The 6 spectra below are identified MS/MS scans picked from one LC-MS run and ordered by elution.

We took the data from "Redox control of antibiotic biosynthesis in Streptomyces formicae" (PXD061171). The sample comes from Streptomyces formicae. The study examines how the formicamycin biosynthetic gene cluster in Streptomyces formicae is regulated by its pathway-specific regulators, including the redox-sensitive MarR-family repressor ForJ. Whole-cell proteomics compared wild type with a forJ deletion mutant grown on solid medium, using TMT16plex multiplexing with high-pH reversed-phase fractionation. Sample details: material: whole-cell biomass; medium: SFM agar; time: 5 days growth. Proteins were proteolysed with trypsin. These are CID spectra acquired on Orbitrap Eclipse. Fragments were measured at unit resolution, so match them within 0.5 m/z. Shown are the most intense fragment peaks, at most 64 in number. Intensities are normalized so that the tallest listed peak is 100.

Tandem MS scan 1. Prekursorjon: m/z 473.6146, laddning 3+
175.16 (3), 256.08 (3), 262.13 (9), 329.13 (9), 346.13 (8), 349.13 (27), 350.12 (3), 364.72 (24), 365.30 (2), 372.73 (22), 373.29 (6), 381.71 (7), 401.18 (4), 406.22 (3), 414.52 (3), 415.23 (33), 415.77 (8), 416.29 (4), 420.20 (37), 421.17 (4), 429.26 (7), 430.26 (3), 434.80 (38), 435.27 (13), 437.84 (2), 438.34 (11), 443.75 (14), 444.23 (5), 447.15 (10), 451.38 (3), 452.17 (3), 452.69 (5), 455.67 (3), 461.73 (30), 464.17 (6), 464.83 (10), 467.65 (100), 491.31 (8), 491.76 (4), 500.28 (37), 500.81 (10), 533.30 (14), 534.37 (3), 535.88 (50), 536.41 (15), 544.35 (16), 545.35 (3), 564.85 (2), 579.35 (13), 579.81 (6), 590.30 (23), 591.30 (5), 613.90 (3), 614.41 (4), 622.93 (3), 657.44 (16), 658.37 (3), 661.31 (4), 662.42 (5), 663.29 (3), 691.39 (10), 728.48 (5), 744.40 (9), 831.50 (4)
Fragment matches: y1 (175.16), y2 (262.13), y3 (349.13), y4 (420.20), y5 (533.30), y6 (590.30), y7 (691.39), y7²⁺ (346.13), y8²⁺ (381.71), y9²⁺ (438.34), b3 (544.35), b4 (657.44), b5 (728.48), b5²⁺ (364.72), b6²⁺ (415.23), b7²⁺ (443.75), b8²⁺ (500.28), b9²⁺ (535.88), b10²⁺ (579.35), b11²⁺ (622.93), y8-H2O (744.40), y8-H2O²⁺ (372.73), y10-H2O²⁺ (464.83), b7-H2O²⁺ (434.80), b8-H2O²⁺ (491.31), parent-H2O³⁺ (467.65), y3 M+1 (350.12), y4 M+1 (421.17), y5 M+1 (534.37), b3 M+1 (545.35), y6 M+1 (591.30), b4 M+1 (658.37)
Top candidate: [TMTpro]-APAIATGLASSR [almost certain, 99%]
Mods: a TMTpro tag on the N-terminus; Theoretical neutral mass: 1417.8214 Da; Precursor error: +0.4 ppm; Matched intensity: 75%; Bonds covered: 9 of 11; Order taken from the database: A1-A3

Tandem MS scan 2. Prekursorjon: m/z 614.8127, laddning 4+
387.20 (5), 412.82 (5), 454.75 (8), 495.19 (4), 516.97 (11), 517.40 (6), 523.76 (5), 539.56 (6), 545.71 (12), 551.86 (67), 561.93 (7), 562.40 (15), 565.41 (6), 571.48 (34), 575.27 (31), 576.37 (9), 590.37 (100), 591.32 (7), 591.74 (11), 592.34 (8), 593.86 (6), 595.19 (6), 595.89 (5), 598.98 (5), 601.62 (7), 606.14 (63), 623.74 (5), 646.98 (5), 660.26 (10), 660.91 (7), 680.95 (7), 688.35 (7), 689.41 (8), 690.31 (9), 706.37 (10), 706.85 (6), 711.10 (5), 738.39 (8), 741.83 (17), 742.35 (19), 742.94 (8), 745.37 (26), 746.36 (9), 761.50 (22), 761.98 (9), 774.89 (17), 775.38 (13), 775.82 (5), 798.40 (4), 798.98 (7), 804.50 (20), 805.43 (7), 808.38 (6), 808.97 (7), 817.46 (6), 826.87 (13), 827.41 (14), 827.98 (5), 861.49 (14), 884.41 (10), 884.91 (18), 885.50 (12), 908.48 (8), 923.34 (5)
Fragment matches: y5 (575.27), y6 (688.35), y7 (745.37), y8 (908.48), y10²⁺ (591.74), y11²⁺ (660.26), y12²⁺ (741.83), y13²⁺ (798.40), y14²⁺ (826.87), y14³⁺ (551.86), y15²⁺ (884.41), b3 (590.37), b4 (689.41), b5 (804.50), b6 (861.49), b10²⁺ (706.37), b11²⁺ (774.89), b12³⁺ (571.48), a3 (562.40), y5 M+1 (576.37), b3 M+1 (591.32), y7 M+1 (746.36), b5 M+1 (805.43)
Top candidate: [TMTpro]-LGDVDGLYHHHYGIGEVDR [almost certain, 99%]
Mods: a TMTpro tag on the N-terminus; Theoretical neutral mass: 2455.2205 Da; Precursor error: +0.5 ppm; Matched intensity: 54%; Bonds covered: 12 of 18; Source protein: Geranyl diphosphate 2-C-methyltransferase (KY5_0685, A0A291Q2F3); Taxon: Streptomyces formicae; Order taken from the database: L1-D3, G15-R19

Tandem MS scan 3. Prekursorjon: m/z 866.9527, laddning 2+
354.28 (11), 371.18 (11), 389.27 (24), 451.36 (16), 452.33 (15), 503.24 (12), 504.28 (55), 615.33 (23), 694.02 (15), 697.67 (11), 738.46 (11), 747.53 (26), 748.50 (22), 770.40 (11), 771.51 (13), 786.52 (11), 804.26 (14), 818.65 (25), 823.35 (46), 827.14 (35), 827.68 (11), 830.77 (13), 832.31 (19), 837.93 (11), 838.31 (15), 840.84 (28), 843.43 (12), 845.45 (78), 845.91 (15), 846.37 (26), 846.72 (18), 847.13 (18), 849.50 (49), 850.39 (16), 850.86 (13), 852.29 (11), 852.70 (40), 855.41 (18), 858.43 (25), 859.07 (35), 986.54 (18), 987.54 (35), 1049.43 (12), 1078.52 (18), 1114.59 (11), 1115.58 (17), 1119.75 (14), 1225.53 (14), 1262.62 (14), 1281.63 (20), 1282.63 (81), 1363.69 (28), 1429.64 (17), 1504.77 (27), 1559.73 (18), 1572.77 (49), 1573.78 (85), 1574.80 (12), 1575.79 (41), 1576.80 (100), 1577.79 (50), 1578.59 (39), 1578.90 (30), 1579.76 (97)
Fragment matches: y3 (371.18), y6 (747.53), y11 (1281.63), b4 (770.40), b6 (986.54), b7 (1114.59), y3-NH3 (354.28)
Top candidate: [TMTpro]-FGFNSEQFTPVR [highly likely, 90%]
Mods: a TMTpro tag on the N-terminus; Theoretical neutral mass: 1731.8905 Da; Precursor error: +0.2 ppm; Matched intensity: 6%; Bonds covered: 5 of 11; Source protein: Peptidoglycan D,D-transpeptidase PbpA (KY5_4099c, A0A291QC99); Taxon: Streptomyces formicae; Order taken from the database: G2-N4, S5-E6, F8-T9, P10-R12

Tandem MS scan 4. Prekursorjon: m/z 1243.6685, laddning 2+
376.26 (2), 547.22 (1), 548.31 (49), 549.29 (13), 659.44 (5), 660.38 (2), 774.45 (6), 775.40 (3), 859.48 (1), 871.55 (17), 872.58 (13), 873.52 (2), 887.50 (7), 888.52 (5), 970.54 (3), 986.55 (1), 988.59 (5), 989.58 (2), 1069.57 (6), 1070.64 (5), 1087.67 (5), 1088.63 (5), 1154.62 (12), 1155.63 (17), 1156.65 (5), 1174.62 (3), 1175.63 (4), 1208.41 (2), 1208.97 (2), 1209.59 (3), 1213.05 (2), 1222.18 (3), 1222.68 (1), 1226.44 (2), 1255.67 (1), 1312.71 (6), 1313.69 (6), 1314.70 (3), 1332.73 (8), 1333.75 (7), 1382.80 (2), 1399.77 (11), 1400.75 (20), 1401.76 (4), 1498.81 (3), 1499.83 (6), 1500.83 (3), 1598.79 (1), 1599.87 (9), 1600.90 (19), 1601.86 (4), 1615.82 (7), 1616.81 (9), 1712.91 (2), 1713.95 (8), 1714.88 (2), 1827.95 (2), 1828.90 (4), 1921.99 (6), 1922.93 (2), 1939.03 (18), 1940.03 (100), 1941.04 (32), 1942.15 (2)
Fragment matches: y6 (659.44), y8 (871.55), y9 (986.55), y11 (1154.62), y13 (1312.71), y14 (1399.77), y15 (1498.81), y16 (1599.87), y17 (1712.91), y19 (1939.03), b1 (376.26), b3 (548.31), b5 (774.45), b6 (887.50), b7 (988.59), b8 (1087.67), b9 (1174.62), b11 (1332.73), b13 (1500.83), b14 (1615.82), b16 (1827.95), y19-NH3 (1921.99), b7-H2O (970.54), b8-H2O (1069.57), b3 M+1 (549.29), y6 M+1 (660.38), b5 M+1 (775.40), b6 M+1 (888.52), b7 M+1 (989.58), b8-H2O M+1 (1070.64), y13 M+1 (1313.69), b11 M+1 (1333.75), y19-NH3 M+1 (1922.93)
Top candidate: [TMTpro]-AGDPEITVSGTPADLVGWLAGR [almost certain, 99%]
Mods: a TMTpro tag on the N-terminus; Theoretical neutral mass: 2485.3137 Da; Precursor error: +3.5 ppm; Matched intensity: 46%; Bonds covered: 11 of 21; Source protein: Maleylpyruvate isomerase, mycothiol-dependent (KY5_1889, A0A291Q5Z9); Taxon: Streptomyces formicae; Order taken from the database: G2-D3, P4-E5, G10-T11, P12-A13, L15-V16, G17-R22

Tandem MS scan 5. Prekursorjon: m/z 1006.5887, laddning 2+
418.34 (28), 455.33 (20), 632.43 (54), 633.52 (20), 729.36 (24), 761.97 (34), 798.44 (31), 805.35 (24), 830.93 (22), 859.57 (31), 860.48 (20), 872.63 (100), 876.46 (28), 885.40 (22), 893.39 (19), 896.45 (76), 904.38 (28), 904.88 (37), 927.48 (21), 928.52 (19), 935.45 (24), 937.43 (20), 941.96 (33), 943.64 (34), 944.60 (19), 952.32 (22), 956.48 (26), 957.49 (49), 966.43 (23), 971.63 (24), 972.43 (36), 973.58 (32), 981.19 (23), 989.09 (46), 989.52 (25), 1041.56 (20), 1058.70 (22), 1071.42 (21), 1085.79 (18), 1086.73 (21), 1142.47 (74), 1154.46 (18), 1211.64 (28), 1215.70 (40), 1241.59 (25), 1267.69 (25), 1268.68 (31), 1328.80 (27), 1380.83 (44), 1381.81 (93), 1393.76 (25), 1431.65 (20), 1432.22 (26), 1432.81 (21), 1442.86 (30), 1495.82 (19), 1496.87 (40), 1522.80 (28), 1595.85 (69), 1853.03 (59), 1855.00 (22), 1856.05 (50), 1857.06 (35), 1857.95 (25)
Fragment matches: y7 (798.44), y8 (927.48), y11 (1267.69), y12 (1380.83), y13 (1495.82), b1 (418.34), b3 (632.43), b5 (859.57), b7 (1085.79), y8-H2O²⁺ (455.33), b3 M+1 (633.52), b5 M+1 (860.48)
Top candidate: [TMTpro]-LVDLNLLELNPLEGR [highly likely, 90%]
Mods: a TMTpro tag on the N-terminus; Theoretical neutral mass: 2011.1638 Da; Precursor error: -0.5 ppm; Matched intensity: 16%; Bonds covered: 7 of 14; Source protein: Putative regulatory protein (KY5_0663c, A0A291Q1S0); Taxon: Streptomyces formicae; Order taken from the database: L9-R15

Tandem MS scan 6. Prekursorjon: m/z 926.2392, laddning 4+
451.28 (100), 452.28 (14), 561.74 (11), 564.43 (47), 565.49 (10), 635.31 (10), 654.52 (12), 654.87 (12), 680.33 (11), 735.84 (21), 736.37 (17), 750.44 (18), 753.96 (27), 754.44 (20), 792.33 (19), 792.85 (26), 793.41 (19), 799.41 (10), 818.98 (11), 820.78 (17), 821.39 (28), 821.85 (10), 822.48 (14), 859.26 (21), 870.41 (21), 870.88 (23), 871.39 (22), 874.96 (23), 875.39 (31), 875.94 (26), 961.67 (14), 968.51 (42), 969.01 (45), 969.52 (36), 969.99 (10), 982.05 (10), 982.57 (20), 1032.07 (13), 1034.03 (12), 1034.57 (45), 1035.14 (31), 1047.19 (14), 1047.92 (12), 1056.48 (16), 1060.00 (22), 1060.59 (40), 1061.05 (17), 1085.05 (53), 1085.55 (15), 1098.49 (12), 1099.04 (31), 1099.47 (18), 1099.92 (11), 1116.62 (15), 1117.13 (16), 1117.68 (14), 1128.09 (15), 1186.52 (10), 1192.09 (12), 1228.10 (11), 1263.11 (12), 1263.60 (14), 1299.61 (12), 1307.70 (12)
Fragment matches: y1 (451.28), y2 (564.43), y3 (635.31), y4 (750.44), y5 (821.39), y12²⁺ (753.96), y16²⁺ (982.05), y18²⁺ (1060.00), y19²⁺ (1116.62), b3 (680.33), b10 (1307.70), b17²⁺ (1034.03), b18²⁺ (1099.04), b16-H2O²⁺ (968.51), y21²⁺ or b22²⁺ (1263.11), y1 M+1 (452.28), y2 M+1 (565.49)
Top candidate: [TMTpro]-LM[Oxidation]DPATATGEYIGVTLIEGEAADELADALK[TMTpro] [highly likely, 90%]
Mods: a TMTpro tag on the N-terminus, oxidation on M2 and a TMTpro tag on K30; Theoretical neutral mass: 3700.9254 Da; Precursor error: +0.6 ppm; Matched intensity: 32%; Bonds covered: 12 of 29; Source protein: Putative nucleotide sugar-1-phosphate transferase (KY5_7127, A0A291QL22); Taxon: Streptomyces formicae; Order taken from the database: L1-D3, P4-E10, G13-V14, T15-I17, G19-L25